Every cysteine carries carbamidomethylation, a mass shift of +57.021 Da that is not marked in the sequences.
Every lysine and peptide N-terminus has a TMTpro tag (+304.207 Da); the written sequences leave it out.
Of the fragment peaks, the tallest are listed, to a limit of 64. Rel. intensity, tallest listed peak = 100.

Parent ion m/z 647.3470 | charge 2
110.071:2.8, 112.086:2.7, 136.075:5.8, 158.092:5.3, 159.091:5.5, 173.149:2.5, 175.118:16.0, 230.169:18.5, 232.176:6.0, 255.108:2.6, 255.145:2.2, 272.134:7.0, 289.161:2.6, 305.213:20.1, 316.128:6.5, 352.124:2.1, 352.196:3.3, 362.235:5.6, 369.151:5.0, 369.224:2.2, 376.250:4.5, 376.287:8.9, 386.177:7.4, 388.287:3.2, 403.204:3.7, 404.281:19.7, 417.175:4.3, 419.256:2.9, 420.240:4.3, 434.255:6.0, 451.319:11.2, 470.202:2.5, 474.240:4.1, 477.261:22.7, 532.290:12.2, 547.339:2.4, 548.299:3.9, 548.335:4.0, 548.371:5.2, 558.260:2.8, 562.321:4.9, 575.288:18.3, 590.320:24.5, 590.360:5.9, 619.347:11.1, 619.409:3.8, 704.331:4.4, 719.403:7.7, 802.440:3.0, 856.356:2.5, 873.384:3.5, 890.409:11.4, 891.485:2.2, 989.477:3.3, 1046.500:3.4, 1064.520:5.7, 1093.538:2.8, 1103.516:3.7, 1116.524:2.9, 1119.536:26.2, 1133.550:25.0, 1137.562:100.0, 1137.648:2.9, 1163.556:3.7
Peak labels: 175.118 is y1 | 289.161 is y2 | 403.204 is y3 | 474.240 is y4 | 575.288 is y5 | 704.331 is y6 | 890.409 is y7 | 404.281 is b1 | 590.360 is b2 | 719.403 is b3 | 891.485 is b5 | 158.092 is y1-NH3 | 272.134 is y2-NH3 | 386.177 is y3-NH3 | 558.260 is y5-NH3 | 873.384 is y7-NH3 | 802.440 is b4-H2O | 376.287 is a1 | 417.175 is WET internal | 112.086 is Imm-R-NH3 | 159.091 is Imm-W | 305.213 is intact tag
Putative peptide: VWETANNR
Confidence: 99%
Precursor error: -0.3 ppm
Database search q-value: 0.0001
Protein: WD repeat-containing protein 43 (Wdr43, Q6ZQL4)
Residues: 40-47
Observed mass: 1292.679 Da

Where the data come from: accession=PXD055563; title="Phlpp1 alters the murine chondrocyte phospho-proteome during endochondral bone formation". This sample is of Mus musculus origin. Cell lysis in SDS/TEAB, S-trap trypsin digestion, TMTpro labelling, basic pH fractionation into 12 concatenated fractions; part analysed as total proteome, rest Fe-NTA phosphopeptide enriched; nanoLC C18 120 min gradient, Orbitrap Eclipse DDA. Sample conditions: material: chondrocytes; extract: total protein (unenriched); fraction: 04. For digestion, trypsin was used.